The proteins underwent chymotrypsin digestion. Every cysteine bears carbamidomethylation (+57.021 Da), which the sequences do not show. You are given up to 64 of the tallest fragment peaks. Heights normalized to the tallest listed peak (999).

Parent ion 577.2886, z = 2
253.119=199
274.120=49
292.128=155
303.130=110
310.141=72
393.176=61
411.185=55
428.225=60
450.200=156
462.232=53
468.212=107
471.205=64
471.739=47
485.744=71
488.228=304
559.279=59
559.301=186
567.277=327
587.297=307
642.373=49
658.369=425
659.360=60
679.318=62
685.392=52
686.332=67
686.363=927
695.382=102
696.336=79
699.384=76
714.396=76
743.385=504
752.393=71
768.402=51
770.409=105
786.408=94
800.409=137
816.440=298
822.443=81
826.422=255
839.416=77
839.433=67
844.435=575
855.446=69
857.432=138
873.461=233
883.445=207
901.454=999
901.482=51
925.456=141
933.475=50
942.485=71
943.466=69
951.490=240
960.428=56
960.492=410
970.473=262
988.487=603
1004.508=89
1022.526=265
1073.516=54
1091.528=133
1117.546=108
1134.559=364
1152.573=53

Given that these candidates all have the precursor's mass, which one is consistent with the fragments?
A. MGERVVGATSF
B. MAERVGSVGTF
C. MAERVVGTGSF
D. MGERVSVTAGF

Choice C, MAERVVGTGSF. Number of matched b and y ions: 5 for A, 7 for B, 15 for C and 2 for D.

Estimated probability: 0.99
Peak identities: 901.454 b9, 686.363 b6, 988.487 b10, 844.435 b8, 743.385 b7, 658.369 a6, 960.492 a10, 567.277 y6, 587.297 b5, 488.228 b4, 816.440 a8, 1022.526 y10, 970.473 b10-H2O, 826.422 b8-H2O, 951.490 y9, 873.461 a9, 883.445 b9-H2O, 253.119 y2, 559.301 a5, 450.200 y5-H2O, 292.128 y3-H2O, 303.130 int(GTGS), 468.212 y5, 1004.508 y10-H2O, 822.443 y8, 310.141 y3, 485.744 b10-H2O++, 471.205 b4-NH3, 393.176 y4-H2O, 411.185 y4, 933.475 y9-H2O